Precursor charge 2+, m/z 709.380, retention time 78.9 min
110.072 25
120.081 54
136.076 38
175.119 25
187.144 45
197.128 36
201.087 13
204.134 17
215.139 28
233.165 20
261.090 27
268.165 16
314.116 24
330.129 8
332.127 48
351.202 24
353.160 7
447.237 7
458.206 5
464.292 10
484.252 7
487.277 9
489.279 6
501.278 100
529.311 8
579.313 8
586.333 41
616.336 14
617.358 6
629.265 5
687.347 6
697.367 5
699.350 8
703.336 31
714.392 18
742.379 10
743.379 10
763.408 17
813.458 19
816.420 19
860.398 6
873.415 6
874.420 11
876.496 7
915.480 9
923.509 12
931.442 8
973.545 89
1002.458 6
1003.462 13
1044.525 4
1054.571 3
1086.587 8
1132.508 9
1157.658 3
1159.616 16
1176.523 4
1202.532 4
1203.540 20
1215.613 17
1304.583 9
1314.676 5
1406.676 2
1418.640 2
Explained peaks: y1+ +R = 175.12, y5+ = 529.31, y6+ +S = 616.34, y7+ +F = 763.41, y8+ +L = 876.50, y9+ +P = 973.55, y9++ = 487.28, y11+ +AL = 1157.66, b2+ +EM = 261.09, b3+ +A = 332.13, b3-H2O+ = 314.12, immonium F = 120.08
Match: EMALPLFSPSAVR, 99%
Mods: none
Molecular formula: C64H104N16O18S
Calculated mass: 1416.7435 Da
Bond coverage: 8 of 12
Protein: Transcription initiation factor TFIID subunit 3 (Taf3, Q5HZG4)
Likely interfering peptide: ITAEEMYDIFGK [z=2] - y2+ = 204.13, b2+ = 215.14, y3+ = 351.20, y5+ = 579.31, y6+ = 742.38, y7+ = 873.42, y8+ = 1002.46, y10+ = 1202.53

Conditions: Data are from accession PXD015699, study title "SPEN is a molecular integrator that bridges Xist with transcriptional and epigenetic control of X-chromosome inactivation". This sample is of Mus musculus origin. The sample: material: nuclear extract; extract: GFP-trap immunoprecipitate. Proteins were subjected to digestion with trypsin. The instrument in this experiment was Q Exactive HF-X; ions were fragmented by HCD.